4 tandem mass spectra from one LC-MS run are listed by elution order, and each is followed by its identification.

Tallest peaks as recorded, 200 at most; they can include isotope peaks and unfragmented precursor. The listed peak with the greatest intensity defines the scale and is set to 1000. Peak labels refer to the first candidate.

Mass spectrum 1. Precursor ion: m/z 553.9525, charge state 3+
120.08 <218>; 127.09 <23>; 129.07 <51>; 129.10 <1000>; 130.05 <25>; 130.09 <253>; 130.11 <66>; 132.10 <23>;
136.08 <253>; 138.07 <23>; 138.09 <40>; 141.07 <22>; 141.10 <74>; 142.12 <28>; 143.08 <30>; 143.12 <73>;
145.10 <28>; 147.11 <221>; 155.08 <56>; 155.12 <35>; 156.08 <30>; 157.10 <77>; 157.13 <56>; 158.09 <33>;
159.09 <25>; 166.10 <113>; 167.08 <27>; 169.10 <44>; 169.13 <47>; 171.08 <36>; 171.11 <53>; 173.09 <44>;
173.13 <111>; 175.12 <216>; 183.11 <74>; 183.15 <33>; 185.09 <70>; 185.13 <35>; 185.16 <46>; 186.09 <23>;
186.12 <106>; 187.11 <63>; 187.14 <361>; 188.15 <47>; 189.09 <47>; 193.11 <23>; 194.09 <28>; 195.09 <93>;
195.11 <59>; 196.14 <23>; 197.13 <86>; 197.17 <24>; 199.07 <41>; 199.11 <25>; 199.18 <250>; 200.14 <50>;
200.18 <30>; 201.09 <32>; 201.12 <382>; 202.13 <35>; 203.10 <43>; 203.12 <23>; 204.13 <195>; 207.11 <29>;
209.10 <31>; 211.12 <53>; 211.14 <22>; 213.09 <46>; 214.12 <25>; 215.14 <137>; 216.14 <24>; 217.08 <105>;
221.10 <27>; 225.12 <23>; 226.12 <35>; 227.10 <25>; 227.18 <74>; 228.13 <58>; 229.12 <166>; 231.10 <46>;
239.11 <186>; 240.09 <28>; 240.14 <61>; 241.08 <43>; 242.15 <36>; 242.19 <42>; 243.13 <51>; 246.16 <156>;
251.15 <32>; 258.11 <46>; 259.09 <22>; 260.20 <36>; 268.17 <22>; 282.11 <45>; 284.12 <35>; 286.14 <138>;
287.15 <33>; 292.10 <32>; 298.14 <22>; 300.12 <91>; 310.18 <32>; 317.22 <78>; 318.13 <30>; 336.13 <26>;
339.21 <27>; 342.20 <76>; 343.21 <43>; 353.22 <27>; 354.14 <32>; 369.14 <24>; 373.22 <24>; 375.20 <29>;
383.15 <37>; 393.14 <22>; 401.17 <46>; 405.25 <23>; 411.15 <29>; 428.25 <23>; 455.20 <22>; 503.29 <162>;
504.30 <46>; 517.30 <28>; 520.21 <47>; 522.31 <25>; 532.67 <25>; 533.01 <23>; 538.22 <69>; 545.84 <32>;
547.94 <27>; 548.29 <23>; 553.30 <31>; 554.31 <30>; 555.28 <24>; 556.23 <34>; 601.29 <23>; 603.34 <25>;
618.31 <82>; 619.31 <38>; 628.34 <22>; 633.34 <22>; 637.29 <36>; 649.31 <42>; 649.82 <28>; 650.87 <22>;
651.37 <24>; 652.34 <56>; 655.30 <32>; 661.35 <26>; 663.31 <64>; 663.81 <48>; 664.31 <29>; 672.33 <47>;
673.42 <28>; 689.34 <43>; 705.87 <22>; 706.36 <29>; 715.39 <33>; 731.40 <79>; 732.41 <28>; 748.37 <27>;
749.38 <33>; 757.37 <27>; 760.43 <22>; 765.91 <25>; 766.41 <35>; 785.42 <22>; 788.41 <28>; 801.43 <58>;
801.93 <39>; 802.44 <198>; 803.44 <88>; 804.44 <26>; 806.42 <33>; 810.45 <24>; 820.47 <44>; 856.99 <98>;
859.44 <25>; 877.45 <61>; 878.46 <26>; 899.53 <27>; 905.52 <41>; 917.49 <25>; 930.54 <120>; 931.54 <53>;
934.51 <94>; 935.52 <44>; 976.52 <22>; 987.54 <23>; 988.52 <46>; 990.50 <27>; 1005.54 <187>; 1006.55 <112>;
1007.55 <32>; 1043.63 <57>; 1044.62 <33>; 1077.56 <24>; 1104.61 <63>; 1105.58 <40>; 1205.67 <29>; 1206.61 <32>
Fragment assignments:
147.11 y(1)
204.13 y(2)
317.22 y(3)
517.30 y(5)
820.47 y(7)
934.51 y(8)
1005.54 y(9)
1104.61 y(10)
1205.67 y(11)
603.34 y(11)++
239.11 b(2)
354.14 b(3)
455.20 b(4)
556.23 b(5)
655.30 b(6)
672.33 b(12)++
757.37 b(14)++
129.10 y(1)-H2O
130.09 y(1)-NH3
186.12 y(2)-H2O
187.11 y(2)-NH3
428.25 y(4)-H2O
917.49 y(8)-NH3
987.54 y(9)-H2O
988.52 y(9)-NH3
221.10 b(2)-H2O
336.13 b(3)-H2O
538.22 b(5)-H2O
637.29 b(6)-H2O
663.31 b(12)-H2O++
748.37 b(14)-H2O++
211.12 a(2)
547.94 prec-H2O+++
548.29 prec-NH3+++
300.12 int(TDT-H2O)
318.13 int(TDT)
120.08 imm F
130.11 y(1)-H2O iso1
663.81 b(12)-H2O++ iso1
664.31 b(12)-H2O++ iso2
935.52 y(8) iso1
1006.55 y(9) iso1
1007.55 y(9) iso2
Rank 1: HTDTTVANFRAELGK (prob. 99%)
Cleavages seen: 11 of 14; Order taken from the database: H1-T2, F9-R10, A11-E12

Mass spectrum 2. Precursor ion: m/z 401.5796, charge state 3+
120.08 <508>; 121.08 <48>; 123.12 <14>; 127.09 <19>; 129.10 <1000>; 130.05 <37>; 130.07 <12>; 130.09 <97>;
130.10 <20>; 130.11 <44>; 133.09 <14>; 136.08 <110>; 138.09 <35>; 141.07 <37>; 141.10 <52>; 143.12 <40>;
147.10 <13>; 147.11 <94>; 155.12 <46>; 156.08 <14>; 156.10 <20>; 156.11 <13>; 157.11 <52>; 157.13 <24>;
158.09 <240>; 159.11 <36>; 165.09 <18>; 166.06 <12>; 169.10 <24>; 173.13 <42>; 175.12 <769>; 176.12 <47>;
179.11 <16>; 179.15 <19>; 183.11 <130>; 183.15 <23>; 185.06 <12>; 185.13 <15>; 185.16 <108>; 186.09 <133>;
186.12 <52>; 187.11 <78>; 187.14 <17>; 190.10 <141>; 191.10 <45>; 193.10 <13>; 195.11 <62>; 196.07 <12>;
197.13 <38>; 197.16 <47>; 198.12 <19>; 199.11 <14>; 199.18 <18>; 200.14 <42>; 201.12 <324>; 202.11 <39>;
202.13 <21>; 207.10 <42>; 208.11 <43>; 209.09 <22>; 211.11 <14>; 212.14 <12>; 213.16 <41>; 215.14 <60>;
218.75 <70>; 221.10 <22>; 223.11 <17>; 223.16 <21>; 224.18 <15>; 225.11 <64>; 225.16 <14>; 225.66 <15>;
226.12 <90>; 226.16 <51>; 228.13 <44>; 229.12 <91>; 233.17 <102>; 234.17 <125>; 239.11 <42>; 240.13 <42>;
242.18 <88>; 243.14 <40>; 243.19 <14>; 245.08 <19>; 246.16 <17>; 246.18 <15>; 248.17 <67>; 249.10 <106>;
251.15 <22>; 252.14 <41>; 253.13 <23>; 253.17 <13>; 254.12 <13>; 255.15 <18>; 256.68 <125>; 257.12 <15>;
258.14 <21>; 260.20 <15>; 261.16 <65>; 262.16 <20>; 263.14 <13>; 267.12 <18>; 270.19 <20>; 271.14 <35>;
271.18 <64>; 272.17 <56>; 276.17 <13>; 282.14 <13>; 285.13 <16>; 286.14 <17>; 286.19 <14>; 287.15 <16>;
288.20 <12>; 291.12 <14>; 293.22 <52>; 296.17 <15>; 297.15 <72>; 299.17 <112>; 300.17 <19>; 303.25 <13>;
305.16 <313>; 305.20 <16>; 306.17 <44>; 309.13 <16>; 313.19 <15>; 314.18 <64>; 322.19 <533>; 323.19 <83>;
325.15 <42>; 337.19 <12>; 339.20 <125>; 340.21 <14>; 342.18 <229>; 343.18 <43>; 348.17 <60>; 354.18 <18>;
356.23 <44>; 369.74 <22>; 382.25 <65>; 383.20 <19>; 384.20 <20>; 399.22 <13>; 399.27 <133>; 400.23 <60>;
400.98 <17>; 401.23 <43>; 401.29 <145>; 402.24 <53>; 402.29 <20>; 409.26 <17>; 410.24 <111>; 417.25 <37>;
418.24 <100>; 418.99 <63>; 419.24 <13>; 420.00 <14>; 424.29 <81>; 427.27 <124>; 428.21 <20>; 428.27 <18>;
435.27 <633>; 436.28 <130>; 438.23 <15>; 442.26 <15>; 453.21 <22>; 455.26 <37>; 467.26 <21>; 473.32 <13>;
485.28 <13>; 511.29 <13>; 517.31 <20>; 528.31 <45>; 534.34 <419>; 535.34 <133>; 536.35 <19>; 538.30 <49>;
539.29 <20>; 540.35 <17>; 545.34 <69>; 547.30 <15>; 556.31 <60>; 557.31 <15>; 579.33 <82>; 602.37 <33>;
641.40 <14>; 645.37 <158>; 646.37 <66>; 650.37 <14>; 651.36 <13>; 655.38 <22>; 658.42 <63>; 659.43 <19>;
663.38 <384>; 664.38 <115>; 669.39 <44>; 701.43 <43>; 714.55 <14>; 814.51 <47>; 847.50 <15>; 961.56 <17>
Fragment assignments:
175.12 y(1)
322.19 y(2)
435.27 y(3)
534.34 y(4)
663.38 y(5)
847.50 y(7)
242.18 b(2)
356.23 b(3)
427.27 b(4)
540.35 b(5)
669.39 b(6)
157.11 y(1)-H2O
158.09 y(1)-NH3
305.16 y(2)-NH3
418.24 y(3)-NH3
517.31 y(4)-NH3
645.37 y(5)-H2O
224.18 b(2)-H2O
225.16 b(2)-NH3
339.20 b(3)-NH3
409.26 b(4)-H2O
410.24 b(4)-NH3
399.27 a(4)
641.40 a(6)
157.13 int(AI-CO)
185.13 int(AI)
185.16 int(VL-CO)
186.09 int(NA)
201.12 int(EV-CO)
211.11 int(EV-H2O)
213.16 int(VL)
229.12 int(EV)
233.17 int(LF-CO)
261.16 int(LF)
299.17 int(NAI)
314.18 int(KNA)
428.21 int(NAIE)
120.08 imm F
121.08 imm F iso1
176.12 y(1) iso1
202.13 int(EV-CO) iso1
243.19 b(2) iso1
300.17 int(NAI) iso1
306.17 y(2)-NH3 iso1
323.19 y(2) iso1
340.21 b(3)-NH3 iso1
419.24 y(3)-NH3 iso1
428.27 b(4) iso1
436.28 y(3) iso1
535.34 y(4) iso1
536.35 y(4) iso2
646.37 y(5)-H2O iso1
664.38 y(5) iso1
Rank 1: IKNAIEVLFR (prob. 98%)
Cleavages seen: 8 of 9; Order taken from the database: I1-K2

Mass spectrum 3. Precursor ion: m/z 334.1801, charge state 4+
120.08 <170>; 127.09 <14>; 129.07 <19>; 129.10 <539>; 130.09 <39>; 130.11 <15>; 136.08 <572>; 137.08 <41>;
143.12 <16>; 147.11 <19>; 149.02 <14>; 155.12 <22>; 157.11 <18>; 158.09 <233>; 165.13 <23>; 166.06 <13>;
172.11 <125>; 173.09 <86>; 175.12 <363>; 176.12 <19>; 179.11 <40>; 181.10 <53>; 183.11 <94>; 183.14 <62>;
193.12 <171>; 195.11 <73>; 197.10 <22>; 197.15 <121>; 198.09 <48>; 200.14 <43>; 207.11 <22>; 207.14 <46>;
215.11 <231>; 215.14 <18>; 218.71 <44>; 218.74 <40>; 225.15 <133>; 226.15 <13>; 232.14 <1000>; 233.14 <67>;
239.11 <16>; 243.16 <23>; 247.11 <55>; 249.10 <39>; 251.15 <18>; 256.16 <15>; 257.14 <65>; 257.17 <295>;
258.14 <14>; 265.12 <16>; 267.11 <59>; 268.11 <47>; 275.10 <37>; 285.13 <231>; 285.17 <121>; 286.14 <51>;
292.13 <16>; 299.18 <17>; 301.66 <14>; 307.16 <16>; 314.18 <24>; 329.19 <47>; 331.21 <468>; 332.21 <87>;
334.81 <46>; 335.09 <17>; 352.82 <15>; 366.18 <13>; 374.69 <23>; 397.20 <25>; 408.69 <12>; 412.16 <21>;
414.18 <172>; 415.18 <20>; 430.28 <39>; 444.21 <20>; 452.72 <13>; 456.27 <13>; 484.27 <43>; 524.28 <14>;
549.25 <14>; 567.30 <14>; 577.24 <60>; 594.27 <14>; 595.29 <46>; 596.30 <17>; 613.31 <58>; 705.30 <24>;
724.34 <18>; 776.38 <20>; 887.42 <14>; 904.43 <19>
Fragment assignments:
175.12 y(1)
232.14 y(2)
331.21 y(3)
430.28 y(4)
200.14 b(2)
484.27 b(4)
613.31 b(5)
307.16 b(5)++
776.38 b(6)
904.43 b(7)
452.72 b(7)++
157.11 y(1)-H2O
158.09 y(1)-NH3
215.11 y(2)-NH3
314.18 y(3)-NH3
183.11 b(2)-NH3
329.19 b(3)-H2O
595.29 b(5)-H2O
444.21 b(7)-NH3++
456.27 a(4)
239.11 int(HE-CO)
249.10 int(HE-H2O)
257.14 int(FH-CO)
267.11 int(HE)
285.13 int(FH)
292.13 int(YQ)
414.18 int(FHE)
577.24 int(FHEY)
120.08 imm F
136.08 imm Y
137.08 imm Y iso1
176.12 y(1) iso1
233.14 y(2) iso1
258.14 int(FH-CO) iso1
286.14 int(FH) iso1
332.21 y(3) iso1
415.18 int(FHE) iso1
Rank 1: AKFHEYQVVGR (prob. 98%)
Cleavages seen: 8 of 10; Order taken from the database: A1-K2, F3-H4

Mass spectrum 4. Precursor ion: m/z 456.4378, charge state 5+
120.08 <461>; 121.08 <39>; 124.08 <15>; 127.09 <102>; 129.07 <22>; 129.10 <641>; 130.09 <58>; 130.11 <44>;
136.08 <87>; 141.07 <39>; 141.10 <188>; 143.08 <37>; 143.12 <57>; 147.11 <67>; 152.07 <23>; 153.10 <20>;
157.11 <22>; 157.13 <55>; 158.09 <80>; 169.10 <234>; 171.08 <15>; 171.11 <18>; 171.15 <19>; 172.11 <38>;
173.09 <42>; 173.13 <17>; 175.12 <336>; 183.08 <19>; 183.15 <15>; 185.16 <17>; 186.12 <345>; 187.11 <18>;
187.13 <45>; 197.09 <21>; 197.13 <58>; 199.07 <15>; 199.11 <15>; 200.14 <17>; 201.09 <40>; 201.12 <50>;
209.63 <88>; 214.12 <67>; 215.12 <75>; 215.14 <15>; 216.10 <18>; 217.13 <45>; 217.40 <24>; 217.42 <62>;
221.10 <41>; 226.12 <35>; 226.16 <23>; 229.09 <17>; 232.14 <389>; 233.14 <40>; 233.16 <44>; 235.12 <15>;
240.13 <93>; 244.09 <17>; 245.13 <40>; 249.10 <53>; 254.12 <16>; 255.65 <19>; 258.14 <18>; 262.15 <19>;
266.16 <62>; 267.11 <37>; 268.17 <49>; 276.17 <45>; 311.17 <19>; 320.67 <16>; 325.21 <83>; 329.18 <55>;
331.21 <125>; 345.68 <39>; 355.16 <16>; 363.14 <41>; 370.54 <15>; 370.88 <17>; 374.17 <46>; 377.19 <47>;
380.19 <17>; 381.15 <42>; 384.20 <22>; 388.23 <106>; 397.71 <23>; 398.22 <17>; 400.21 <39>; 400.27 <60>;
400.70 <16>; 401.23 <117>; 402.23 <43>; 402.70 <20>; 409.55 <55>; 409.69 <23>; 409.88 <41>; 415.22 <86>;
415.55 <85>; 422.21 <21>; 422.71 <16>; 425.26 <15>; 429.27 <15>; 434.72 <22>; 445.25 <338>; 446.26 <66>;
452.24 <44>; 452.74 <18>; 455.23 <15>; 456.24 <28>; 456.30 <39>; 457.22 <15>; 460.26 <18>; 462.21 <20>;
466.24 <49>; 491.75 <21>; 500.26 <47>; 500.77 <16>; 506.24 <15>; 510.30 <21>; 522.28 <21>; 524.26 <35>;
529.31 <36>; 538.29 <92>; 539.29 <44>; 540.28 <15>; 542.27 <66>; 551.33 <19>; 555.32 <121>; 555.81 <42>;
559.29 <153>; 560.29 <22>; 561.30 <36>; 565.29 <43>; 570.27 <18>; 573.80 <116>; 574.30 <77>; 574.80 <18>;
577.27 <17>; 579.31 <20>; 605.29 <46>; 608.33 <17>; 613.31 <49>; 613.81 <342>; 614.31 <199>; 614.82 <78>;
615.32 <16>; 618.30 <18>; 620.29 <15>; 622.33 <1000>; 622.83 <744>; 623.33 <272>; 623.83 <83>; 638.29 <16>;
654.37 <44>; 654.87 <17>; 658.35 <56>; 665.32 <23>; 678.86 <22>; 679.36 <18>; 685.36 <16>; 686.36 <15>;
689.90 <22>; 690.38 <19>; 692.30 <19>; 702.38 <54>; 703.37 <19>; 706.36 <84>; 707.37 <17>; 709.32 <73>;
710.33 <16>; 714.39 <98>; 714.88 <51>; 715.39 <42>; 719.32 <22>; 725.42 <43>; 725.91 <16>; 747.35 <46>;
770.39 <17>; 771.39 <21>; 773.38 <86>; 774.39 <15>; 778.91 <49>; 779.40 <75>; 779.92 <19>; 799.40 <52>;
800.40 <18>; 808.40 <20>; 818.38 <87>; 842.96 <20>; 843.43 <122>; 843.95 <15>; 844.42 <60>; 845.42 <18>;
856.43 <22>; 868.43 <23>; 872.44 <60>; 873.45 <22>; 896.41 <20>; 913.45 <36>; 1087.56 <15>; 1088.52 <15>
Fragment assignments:
175.12 y(1)
232.14 y(2)
331.21 y(3)
388.23 y(4)
445.25 y(5)
559.29 y(6)
706.36 y(7)
843.43 y(8)
422.21 y(8)++
500.26 y(9)++
573.80 y(10)++
622.33 y(11)++
415.22 y(11)+++
714.39 y(13)++
778.91 y(14)++
842.96 y(15)++
214.12 b(2)
157.11 y(1)-H2O
158.09 y(1)-NH3
215.12 y(2)-NH3
542.27 y(6)-NH3
491.75 y(9)-NH3++
565.29 y(10)-NH3++
613.81 y(11)-NH3++
770.39 y(14)-NH3++
197.09 b(2)-NH3
186.12 a(2)
173.09 int(EA-CO)
183.08 int(EA-H2O)
201.09 int(EA)
216.10 int(NE-CO)
217.13 int(PF-CO)
229.09 int(NGG)
240.13 int(KE-H2O)
244.09 int(NE)
245.13 int(PF)
249.10 int(EH-H2O)
258.14 int(KE)
266.16 int(HK)
267.11 int(EH)
311.17 int(KEA-H2O)
329.18 int(KEA)
363.14 int(NEH-H2O)
381.15 int(NEH)
401.23 int(PFR)
538.29 int(PFRH)
685.36 int(PFRHF)
799.40 int(PFRHFN)
120.08 imm F
121.08 imm F iso1
187.13 a(2) iso1
233.14 y(2) iso1
402.23 int(PFR) iso1
415.55 y(11)+++ iso1
422.71 y(8)++ iso1
446.26 y(5) iso1
500.77 y(9)++ iso1
539.29 int(PFRH) iso1
560.29 y(6) iso1
574.30 y(10)++ iso1
574.80 y(10)++ iso2
614.31 y(11)-NH3++ iso1
614.82 y(11)-NH3++ iso2
615.32 y(11)-NH3++ iso3
622.83 y(11)++ iso1
623.33 y(11)++ iso2
623.83 y(11)++ iso3
686.36 int(PFRHF) iso1
707.37 y(7) iso1
714.88 y(13)++ iso1
715.39 y(13)++ iso2
800.40 int(PFRHFN) iso1
844.42 y(8) iso1
Rank 1: NVNEHKEAIPFRHFNGGVGR (prob. 99%)
Cleavages seen: 15 of 19; Order taken from the database: N1-V2, N3-H5, A8-I9

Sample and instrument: Digestion was done with trypsin. The instrument in this experiment was Q Exactive; ions were fragmented by HCD.